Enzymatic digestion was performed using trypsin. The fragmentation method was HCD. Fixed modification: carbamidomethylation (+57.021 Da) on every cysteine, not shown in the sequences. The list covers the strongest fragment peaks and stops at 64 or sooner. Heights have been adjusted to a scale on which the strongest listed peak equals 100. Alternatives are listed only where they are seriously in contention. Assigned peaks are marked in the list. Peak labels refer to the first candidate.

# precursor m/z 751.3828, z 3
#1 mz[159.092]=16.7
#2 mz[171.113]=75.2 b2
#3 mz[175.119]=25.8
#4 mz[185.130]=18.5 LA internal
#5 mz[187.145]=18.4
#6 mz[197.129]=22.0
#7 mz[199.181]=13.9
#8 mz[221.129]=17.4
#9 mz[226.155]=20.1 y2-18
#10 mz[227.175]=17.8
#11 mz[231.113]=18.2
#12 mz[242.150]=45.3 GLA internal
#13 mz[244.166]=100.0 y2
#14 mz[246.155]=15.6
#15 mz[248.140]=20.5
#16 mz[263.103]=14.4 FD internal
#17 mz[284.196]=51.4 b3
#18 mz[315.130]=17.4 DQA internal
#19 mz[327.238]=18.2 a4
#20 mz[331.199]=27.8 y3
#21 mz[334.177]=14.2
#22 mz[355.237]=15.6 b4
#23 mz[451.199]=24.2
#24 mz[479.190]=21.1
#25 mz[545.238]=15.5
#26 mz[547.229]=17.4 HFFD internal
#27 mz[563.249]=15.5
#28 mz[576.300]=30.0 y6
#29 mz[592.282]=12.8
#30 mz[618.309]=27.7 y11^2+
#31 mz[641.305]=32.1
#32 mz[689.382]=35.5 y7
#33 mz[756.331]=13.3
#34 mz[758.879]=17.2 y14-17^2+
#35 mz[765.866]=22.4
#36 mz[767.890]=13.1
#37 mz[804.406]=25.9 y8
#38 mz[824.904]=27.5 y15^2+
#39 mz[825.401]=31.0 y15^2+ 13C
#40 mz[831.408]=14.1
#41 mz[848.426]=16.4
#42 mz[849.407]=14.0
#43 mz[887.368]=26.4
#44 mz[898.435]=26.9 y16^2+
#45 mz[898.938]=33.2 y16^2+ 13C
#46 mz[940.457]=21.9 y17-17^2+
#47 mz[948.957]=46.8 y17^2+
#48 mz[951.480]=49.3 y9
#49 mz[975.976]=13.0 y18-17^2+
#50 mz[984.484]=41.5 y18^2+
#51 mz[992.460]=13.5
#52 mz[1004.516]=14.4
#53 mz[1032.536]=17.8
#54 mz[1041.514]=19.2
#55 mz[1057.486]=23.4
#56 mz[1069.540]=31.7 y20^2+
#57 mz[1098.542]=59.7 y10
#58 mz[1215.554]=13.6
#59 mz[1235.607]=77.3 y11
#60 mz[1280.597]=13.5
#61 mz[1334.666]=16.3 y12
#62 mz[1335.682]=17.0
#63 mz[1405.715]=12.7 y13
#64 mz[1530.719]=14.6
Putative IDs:
1. IGLATFDQAVHFFDISSASPK picked at isotope +1, 0.90
Molecular formula: C104H155N25O31; Calculated mass: 2250.1321 Da; Intensity explained: 64%; Cleavages seen: 16 of 20; Neutral mass: 2251.127 Da (M+1 peak); Stretches of unproven order: D7-Q8, S16-A18, P20-K21